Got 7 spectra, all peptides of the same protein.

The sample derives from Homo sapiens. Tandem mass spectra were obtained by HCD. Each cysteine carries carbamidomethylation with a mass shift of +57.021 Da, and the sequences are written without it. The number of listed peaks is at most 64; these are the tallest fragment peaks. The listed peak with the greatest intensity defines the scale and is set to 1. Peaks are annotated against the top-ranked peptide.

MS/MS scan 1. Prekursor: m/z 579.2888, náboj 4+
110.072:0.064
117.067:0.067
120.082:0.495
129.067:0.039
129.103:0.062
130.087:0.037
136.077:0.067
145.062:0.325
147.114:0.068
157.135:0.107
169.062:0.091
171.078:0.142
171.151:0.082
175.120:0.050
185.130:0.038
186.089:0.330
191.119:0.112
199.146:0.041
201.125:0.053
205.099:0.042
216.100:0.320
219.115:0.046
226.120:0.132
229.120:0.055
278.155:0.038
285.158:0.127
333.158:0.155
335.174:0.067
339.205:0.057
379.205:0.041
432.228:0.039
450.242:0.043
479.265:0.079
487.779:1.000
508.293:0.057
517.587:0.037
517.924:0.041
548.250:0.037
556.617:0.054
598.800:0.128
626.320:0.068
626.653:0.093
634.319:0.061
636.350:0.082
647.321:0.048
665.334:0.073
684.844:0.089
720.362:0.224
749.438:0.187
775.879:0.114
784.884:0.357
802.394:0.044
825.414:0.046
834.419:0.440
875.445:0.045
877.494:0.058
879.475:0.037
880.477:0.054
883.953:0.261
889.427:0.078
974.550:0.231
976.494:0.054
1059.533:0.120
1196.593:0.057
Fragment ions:
147.114,y1 +K
278.155,y2 +M
379.205,y3 +T
450.242,y4 +A
665.334,y6 +SQ
802.394,y7 +H
889.427,y8 +S
1059.533,y10 +GL
1196.593,y11 +H
598.800,y11^2
634.319,y12^2 +A
684.844,y13^2 +T
720.362,y14^2 +A
784.884,y15^2 +E
834.419,y16^2 +V
556.617,y16^3
883.953,y17^2 +V
976.494,y19^2 +GQ
145.062,b2 +SG
216.100,b3 +A
548.250,b6 +FGQ
647.321,b7 +V
825.414,b17^2
129.103,y1-H2O
130.087,y1-NH3
432.228,y4-H2O
775.879,y15-H2O^2
875.445,y17-NH3^2
117.067,a2
129.067,internal GA
171.151,internal VV-CO
186.089,internal GQ
191.119,internal AF-CO
199.146,internal VV
201.125,internal LS
205.099,internal FG
219.115,internal AF
229.120,internal VE
285.158,internal GQV
333.158,internal FGQ
110.072,imm(H)
120.082,imm(F)
Best hit: SGAFGQVVEATAHGLSHSQATMK 0.99

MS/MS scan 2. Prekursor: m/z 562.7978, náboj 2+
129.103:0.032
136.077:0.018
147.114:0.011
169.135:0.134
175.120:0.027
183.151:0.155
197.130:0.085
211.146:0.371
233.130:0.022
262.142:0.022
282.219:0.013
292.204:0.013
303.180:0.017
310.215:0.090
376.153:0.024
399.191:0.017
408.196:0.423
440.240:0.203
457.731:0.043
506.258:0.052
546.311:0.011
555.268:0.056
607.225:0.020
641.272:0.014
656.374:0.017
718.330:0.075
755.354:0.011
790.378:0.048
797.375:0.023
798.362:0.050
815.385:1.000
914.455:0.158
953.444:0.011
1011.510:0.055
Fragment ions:
175.120,y1 +R
303.180,y2 +Q
440.240,y3 +H
555.268,y4 +D
718.330,y5 +Y
815.385,y6 +P
408.196,y6^2
914.455,y7 +V
457.731,y7^2
1011.510,y8 +P
506.258,y8^2
211.146,b2 +LP
310.215,b3 +V
797.375,y6-H2O
798.362,y6-NH3
399.191,y6-H2O^2
292.204,b3-H2O
183.151,a2
282.219,a3
169.135,internal PV-CO
197.130,internal PV
376.153,internal PYD
641.272,internal PYDHQ
136.077,imm(Y)
Best hit: LPVPYDHQR 0.99

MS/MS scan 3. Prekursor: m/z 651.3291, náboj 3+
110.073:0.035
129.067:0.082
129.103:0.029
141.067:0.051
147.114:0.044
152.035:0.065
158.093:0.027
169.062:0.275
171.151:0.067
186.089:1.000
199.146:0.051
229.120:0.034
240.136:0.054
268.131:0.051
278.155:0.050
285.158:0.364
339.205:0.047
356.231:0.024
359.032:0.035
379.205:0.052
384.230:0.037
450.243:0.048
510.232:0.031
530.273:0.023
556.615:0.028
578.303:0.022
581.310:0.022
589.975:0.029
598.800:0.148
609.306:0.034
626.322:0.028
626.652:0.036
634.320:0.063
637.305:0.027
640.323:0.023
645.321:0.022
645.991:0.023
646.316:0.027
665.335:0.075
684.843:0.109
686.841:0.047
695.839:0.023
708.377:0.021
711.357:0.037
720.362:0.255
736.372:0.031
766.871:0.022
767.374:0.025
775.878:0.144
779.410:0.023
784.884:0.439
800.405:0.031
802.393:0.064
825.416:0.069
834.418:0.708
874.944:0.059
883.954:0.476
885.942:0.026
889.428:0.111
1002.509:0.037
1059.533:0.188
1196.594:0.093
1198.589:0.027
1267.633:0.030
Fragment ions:
147.114,y1 +K
278.155,y2 +M
379.205,y3 +T
450.243,y4 +A
578.303,y5 +Q
665.335,y6 +S
802.393,y7 +H
889.428,y8 +S
1002.509,y9 +L
1059.533,y10 +G
530.273,y10^2
1196.594,y11 +H
598.800,y11^2
1267.633,y12 +A
634.320,y12^2
684.843,y13^2 +T
720.362,y14^2 +A
784.884,y15^2 +E
834.418,y16^2 +V
556.615,y16^3
883.954,y17^2 +V
186.089,b2 +GQ
285.158,b3 +V
384.230,b4 +V
129.103,y1-H2O
711.357,y14-H2O^2
775.878,y15-H2O^2
825.416,y16-H2O^2
874.944,y17-H2O^2
169.062,b2-NH3
268.131,b3-NH3
158.093,a2
356.231,a4
171.151,internal VV-CO
199.146,internal VV
229.120,internal VE
110.073,imm(H)
Best hit: GQVVEATAHGLSHSQATMK 0.99

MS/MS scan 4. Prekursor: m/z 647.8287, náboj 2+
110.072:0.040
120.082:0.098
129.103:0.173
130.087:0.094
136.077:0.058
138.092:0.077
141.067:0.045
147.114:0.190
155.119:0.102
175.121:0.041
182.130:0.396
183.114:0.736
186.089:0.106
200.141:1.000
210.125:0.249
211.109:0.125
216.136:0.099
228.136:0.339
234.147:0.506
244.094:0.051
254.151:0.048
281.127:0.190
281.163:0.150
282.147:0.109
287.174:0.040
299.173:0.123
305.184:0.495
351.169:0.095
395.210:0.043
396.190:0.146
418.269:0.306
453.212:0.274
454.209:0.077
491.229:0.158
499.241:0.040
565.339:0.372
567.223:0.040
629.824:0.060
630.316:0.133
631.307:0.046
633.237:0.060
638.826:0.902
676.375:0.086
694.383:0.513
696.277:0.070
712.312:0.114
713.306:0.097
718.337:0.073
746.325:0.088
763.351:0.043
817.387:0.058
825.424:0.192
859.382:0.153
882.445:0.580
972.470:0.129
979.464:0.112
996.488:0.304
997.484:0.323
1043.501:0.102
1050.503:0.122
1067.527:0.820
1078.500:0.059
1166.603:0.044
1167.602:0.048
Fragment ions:
147.114,y1 +K
234.147,y2 +S
305.184,y3 +A
418.269,y4 +L
565.339,y5 +F
694.383,y6 +E
825.424,y7 +M
882.445,y8 +G
996.488,y9 +N
1067.527,y10 +A
1166.603,y11 +V
228.136,b2 +QV
299.173,b3 +A
129.103,y1-H2O
130.087,y1-NH3
216.136,y2-H2O
287.174,y3-H2O
676.375,y6-H2O
979.464,y9-NH3
1050.503,y10-NH3
210.125,b2-H2O
211.109,b2-NH3
281.163,b3-H2O
282.147,b3-NH3
395.210,b4-H2O
396.190,b4-NH3
453.212,b5-NH3
712.312,b7-H2O
859.382,b8-H2O
972.470,b9-H2O
1043.501,b10-H2O
200.141,a2
638.826,precursor-H2O^2
186.089,internal AN
120.082,imm(F)
997.484,y9 M+1
1167.602,y11 M+1
Best hit: QVANGMEFLASK 0.99

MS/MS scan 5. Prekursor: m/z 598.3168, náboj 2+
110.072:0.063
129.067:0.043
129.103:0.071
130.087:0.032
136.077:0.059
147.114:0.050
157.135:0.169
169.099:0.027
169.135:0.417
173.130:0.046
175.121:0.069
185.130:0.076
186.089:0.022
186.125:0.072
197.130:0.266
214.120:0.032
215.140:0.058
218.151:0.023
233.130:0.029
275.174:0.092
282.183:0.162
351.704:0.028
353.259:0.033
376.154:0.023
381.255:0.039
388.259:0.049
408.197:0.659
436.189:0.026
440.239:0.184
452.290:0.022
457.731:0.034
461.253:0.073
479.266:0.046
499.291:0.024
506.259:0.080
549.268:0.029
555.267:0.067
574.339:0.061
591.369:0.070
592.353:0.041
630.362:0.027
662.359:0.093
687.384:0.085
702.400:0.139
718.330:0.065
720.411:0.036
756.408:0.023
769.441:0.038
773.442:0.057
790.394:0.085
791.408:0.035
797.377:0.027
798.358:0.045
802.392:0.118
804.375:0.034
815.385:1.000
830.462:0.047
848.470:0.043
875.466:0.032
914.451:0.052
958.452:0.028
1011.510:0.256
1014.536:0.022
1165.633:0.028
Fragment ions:
175.121,y1 +R
440.239,y3 +HQ
555.267,y4 +D
718.330,y5 +Y
815.385,y6 +P
408.197,y6^2
914.451,y7 +V
457.731,y7^2
1011.510,y8 +P
506.259,y8^2
185.130,b2 +AL
282.183,b3 +P
381.255,b4 +V
797.377,y6-H2O
798.358,y6-NH3
157.135,a2
353.259,a4
169.135,internal PV-CO
197.130,internal PV
376.154,internal PYD
110.072,imm(H)
136.077,imm(Y)
Best hit: ALPVPYDHQR 0.99

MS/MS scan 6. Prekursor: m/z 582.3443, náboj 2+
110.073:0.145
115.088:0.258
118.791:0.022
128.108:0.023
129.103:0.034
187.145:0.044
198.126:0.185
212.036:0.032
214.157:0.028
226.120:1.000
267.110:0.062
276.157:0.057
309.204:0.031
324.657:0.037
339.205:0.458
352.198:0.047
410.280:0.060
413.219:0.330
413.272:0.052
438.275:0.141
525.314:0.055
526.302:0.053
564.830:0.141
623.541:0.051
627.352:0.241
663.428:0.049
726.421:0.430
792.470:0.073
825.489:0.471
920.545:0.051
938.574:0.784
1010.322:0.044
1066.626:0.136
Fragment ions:
276.157,y2 +EK
413.219,y3 +H
526.302,y4 +L
627.352,y5 +T
726.421,y6 +V
825.489,y7 +V
938.574,y8 +L
1066.626,y9 +Q
226.120,b2 +PQ
339.205,b3 +L
438.275,b4 +V
129.103,y1-H2O
198.126,a2
410.280,a4
267.110,internal HE
352.198,internal TLH
110.073,imm(H)
Best hit: PQLVVTLHEK 0.99

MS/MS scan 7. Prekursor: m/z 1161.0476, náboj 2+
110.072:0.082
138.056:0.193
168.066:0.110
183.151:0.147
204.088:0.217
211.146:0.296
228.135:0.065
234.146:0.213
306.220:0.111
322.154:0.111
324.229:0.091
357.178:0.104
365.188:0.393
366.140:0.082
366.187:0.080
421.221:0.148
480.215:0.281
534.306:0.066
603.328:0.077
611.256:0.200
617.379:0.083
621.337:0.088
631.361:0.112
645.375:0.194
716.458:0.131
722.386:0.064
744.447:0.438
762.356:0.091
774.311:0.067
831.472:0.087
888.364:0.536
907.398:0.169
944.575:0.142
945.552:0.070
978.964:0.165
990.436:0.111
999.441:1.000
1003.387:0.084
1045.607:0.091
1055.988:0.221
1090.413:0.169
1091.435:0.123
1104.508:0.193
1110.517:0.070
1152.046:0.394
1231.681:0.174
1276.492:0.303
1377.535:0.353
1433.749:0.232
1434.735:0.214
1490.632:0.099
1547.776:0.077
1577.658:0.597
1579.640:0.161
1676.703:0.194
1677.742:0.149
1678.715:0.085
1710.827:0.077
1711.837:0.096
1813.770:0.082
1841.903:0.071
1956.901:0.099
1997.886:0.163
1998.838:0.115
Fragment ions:
234.146,y2 +SK
365.188,y3 +M
480.215,y4 +D
611.256,y5 +M
774.311,y6 +Y
888.364,y8 +GG
1003.387,y9 +D
1090.413,y10 +S
1276.492,y12 +GE
1377.535,y13 +T
1490.632,y14 +L
1577.658,y15 +S
1676.703,y16 +V
1813.770,y17 +H
907.398,y17^2
1997.886,y19 +PS
999.441,y19^2
1055.988,y20^2 +L
1104.508,y21^2 +P
211.146,b2 +LP
324.229,b3 +L
645.375,b6 +PSH
744.447,b7 +V
831.472,b8 +S
944.575,b9 +L
1045.607,b10 +T
1231.681,b12 +GE
1433.749,b14 +SD
1547.776,b16 +GG
1710.827,b17 +Y
1841.903,b18 +M
1956.901,b19 +D
978.964,b19^2
990.436,y19-H2O^2
306.220,b3-H2O
183.151,a2
617.379,a6
1152.046,precursor-H2O^2
322.154,internal PSH
421.221,internal PSHV
621.337,internal PSHVSL
631.361,internal PLPSHV
110.072,imm(H)
1711.837,b17 M+1
Best hit: LPLPSHVSLTGESDGGYMDMSK 0.99

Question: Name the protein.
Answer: Platelet-derived growth factor receptor beta (PDGFRB, P09619).

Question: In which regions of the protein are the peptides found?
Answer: PQLVVTLHEK (154-163), ALPVPYDHQR (168-177), LPVPYDHQR (169-177), SGAFGQVVEATAHGLSHSQATMK (608-630), GQVVEATAHGLSHSQATMK (612-630), LPLPSHVSLTGESDGGYMDMSK (724-745), QVANGMEFLASK (809-820).

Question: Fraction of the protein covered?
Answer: That is 77 of 1106 residues, so 7%.